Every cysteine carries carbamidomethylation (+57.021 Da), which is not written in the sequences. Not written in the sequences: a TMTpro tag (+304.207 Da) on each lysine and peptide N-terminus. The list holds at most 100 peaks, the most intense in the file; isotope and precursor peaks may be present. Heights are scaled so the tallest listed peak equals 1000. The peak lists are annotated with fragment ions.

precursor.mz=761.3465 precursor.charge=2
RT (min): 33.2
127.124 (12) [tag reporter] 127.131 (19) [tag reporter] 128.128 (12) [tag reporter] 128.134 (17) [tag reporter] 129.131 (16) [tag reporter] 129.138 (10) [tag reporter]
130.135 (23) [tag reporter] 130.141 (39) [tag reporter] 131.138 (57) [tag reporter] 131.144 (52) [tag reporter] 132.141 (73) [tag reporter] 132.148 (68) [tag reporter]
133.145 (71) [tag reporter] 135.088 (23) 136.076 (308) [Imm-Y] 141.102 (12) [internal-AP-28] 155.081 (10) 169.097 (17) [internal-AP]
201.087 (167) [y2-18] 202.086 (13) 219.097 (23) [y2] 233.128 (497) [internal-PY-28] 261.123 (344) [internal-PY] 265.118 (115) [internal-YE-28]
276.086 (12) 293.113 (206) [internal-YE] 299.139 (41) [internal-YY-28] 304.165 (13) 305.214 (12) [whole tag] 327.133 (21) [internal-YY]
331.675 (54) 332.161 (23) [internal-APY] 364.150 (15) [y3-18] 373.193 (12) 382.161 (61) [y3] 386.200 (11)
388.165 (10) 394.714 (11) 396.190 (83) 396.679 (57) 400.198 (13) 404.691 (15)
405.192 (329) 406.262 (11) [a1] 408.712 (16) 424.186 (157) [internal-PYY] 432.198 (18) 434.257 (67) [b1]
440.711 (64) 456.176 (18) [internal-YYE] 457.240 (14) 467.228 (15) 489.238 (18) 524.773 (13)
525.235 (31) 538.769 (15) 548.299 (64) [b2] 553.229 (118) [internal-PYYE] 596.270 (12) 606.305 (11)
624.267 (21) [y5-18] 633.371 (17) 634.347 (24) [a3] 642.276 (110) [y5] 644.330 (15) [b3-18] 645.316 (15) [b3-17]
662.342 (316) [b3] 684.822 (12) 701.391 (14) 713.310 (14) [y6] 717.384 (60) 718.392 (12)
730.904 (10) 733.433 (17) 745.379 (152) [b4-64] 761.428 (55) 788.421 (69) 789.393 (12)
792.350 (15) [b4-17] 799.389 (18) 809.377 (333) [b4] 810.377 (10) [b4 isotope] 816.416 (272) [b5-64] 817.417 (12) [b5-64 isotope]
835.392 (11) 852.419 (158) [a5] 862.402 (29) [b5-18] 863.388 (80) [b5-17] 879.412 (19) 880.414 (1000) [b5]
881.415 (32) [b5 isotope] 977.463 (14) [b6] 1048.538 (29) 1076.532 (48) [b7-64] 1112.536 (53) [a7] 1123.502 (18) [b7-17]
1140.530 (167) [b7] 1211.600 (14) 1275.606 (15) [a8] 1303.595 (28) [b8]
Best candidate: ENNM[+15.9949]APYYEA - 99%
Theoretical neutral mass: 1520.6778 Da
Mass error: +0.4 ppm
Explained intensity: 82%
Cleavages seen: 8 of 9
Organism: Mus musculus
Precursor neutral mass: 1520.678 Da
Specificity: one end was not made by the enzyme

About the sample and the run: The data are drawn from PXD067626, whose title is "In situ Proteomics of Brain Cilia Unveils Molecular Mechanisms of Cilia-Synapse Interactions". Source organism: Mus musculus. The protease used was trypsin. Fragmentation method: HCD.